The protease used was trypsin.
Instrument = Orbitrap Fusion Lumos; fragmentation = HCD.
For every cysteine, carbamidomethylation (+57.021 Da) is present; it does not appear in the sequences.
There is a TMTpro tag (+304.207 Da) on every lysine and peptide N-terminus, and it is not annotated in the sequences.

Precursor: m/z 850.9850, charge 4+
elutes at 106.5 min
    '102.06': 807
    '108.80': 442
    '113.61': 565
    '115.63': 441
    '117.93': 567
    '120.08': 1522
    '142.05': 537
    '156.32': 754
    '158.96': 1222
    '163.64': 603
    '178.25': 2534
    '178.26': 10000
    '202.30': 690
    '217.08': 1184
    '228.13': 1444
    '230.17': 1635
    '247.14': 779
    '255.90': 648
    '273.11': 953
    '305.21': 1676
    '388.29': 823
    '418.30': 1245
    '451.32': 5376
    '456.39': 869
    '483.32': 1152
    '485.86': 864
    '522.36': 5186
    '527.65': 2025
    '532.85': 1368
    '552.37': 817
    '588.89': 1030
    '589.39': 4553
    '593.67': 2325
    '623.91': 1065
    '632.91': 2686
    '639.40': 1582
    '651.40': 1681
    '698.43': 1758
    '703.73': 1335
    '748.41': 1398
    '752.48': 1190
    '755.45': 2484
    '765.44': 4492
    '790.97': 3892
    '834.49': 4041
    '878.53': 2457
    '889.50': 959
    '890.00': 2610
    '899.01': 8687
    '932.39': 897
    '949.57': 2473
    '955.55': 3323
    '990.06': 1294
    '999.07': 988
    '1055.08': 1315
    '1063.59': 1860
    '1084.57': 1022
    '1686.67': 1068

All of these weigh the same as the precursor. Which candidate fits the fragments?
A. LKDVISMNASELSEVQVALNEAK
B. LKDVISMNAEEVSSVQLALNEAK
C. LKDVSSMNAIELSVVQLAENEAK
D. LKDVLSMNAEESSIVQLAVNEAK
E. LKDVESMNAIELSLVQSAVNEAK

Answer A: LKDVISMNASELSEVQVALNEAK.

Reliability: confident
Peak annotations: 899.01 (b11^2), 451.32 (y1), 522.36 (y2), 589.39 (b5^2), 765.44 (y4), 834.49 (b10^2), 790.97 (b9^2), 955.55 (b12^2), 632.91 (b6^2), 890.00 (b11-H2O^2), 755.45 (b8^2), 949.57 (y6), 878.53 (y5), 1063.59 (b14^2), 698.43 (b7^2), 651.40 (y3), 305.21 (whole tag), 228.13 (internal VQ), 748.41 (y4-NH3), 532.85 (b4^2), 1055.08 (b14-NH3^2), 990.06 (b13-H2O^2), 418.30 (b1), 217.08 (internal SE), 483.32 (b3^2), 623.91 (b6-H2O^2), 999.07 (b13^2), 102.06 (E immonium)